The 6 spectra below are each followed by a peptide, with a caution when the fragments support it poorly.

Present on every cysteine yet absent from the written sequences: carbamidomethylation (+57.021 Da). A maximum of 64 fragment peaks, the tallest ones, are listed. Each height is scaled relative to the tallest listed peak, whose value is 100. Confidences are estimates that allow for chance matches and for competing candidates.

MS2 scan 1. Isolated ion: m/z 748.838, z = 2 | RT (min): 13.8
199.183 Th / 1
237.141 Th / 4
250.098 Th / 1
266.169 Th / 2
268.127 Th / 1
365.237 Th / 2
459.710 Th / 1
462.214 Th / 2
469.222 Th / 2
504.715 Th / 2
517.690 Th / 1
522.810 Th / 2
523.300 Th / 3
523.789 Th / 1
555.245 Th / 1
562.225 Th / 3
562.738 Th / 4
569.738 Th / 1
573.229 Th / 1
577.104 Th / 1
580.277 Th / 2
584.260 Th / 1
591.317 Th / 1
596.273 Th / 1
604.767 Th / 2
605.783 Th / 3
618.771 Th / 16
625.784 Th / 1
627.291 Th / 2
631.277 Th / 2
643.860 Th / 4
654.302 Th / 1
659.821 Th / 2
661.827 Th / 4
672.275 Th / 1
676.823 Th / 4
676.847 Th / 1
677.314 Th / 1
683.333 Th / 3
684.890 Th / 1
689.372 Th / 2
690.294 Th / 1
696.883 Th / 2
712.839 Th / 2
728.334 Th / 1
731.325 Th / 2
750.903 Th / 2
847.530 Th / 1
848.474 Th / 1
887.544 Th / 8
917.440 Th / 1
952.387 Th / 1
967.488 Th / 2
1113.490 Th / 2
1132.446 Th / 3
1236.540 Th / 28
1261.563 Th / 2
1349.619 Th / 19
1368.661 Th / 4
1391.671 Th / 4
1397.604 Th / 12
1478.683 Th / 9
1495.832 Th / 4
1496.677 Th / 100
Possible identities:
1. VVGAFMEGGSGDENK (very weak, 30%)
Precursor neutral mass: 1495.661 Da
Assigned peaks: 631.277: y6-H2O; 690.294: y14-H2O++; 1236.540: b13; 1397.604: y14; 1496.677: prec

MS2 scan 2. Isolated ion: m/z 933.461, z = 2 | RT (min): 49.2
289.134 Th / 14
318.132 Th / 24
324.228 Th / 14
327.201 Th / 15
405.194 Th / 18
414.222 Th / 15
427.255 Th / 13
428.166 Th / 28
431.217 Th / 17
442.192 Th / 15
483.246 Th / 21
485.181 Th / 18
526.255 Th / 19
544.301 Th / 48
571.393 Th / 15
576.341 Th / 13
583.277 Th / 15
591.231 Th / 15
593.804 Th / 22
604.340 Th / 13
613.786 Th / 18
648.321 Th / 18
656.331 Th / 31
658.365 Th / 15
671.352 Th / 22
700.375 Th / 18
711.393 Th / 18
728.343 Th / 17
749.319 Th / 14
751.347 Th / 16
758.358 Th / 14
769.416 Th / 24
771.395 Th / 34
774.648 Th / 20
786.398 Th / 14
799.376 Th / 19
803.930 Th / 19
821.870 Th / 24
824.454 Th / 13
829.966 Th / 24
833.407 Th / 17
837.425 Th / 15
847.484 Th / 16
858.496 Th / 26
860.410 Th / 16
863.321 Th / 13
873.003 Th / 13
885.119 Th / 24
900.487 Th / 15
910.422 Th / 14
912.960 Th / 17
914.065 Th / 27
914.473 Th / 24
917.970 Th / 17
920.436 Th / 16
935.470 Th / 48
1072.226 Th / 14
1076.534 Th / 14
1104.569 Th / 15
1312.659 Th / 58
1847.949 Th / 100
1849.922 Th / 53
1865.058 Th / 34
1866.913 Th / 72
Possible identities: unassigned
Precursor neutral mass: 1864.907 Da

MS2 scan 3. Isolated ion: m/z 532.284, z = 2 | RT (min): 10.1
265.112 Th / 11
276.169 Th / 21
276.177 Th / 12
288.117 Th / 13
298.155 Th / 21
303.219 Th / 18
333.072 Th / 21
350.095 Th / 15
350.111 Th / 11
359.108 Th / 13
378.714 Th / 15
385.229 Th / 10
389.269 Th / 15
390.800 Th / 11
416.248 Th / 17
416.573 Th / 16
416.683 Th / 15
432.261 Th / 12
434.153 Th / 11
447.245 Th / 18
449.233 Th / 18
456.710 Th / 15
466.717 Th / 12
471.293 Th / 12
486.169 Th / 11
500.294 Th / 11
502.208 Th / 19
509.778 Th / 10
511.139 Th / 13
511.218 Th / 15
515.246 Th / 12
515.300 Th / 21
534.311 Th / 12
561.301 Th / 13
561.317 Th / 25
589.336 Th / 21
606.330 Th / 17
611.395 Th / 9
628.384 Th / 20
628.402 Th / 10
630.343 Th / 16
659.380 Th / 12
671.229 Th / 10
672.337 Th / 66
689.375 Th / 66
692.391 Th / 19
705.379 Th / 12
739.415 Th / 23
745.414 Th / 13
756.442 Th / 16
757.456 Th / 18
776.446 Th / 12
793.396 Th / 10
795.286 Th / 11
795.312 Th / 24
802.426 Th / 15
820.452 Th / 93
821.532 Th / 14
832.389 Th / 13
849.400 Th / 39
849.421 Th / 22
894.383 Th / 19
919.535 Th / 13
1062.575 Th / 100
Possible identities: unassigned
Precursor neutral mass: 1062.553 Da

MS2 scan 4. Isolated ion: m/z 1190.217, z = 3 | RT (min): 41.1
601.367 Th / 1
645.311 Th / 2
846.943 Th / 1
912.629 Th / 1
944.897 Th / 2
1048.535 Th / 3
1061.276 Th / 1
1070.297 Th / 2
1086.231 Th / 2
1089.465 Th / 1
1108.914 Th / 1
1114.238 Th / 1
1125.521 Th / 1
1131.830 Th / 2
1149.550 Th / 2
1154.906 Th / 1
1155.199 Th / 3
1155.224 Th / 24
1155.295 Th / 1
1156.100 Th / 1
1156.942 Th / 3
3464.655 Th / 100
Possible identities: no reliable match
Precursor neutral mass: 3567.629 Da

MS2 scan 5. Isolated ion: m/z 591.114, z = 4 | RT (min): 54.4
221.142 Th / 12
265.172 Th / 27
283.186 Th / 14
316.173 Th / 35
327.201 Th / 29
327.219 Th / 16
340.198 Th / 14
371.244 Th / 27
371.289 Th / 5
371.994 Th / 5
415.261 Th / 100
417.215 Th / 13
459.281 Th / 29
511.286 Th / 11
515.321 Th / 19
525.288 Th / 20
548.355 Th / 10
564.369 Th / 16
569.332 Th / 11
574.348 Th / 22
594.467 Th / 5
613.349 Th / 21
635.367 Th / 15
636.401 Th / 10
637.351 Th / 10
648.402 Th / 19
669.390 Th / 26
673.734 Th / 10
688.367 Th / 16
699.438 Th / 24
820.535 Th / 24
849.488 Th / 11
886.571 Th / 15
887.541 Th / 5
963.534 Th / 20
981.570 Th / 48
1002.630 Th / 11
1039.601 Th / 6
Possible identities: no peptide assigned
Precursor neutral mass: 2360.427 Da

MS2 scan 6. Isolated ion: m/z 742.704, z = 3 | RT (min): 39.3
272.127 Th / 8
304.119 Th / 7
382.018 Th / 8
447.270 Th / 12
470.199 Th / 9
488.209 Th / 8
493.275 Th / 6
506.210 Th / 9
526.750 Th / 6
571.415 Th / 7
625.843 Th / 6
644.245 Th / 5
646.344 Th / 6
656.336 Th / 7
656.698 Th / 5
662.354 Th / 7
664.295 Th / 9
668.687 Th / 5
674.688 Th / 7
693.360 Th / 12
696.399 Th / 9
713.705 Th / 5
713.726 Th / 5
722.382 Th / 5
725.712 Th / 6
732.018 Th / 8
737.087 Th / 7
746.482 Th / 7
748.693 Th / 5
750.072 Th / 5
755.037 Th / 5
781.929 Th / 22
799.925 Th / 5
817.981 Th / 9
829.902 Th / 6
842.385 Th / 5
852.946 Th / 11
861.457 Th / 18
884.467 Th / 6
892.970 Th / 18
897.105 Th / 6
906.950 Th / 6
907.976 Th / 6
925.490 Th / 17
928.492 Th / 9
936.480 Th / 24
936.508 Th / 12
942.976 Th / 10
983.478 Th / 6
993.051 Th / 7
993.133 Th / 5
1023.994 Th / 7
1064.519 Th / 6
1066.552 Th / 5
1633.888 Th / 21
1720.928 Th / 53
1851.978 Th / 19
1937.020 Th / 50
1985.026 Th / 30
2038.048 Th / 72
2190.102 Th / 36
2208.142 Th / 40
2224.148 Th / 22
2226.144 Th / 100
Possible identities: unknown
Precursor neutral mass: 2225.090 Da

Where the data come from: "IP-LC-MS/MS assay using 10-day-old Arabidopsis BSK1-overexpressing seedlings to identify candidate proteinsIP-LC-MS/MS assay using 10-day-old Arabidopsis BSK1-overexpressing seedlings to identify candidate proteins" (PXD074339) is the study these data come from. Sample: Arabidopsis thaliana. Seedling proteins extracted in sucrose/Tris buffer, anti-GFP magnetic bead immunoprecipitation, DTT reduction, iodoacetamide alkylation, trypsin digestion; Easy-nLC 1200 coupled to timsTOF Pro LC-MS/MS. Experimental condition: material: seedlings; time: 10 days; extract: anti-GFP immunoprecipitation. The enzyme used for digestion was trypsin. The spectra come from timsTOF Pro, and fragmentation was by CID.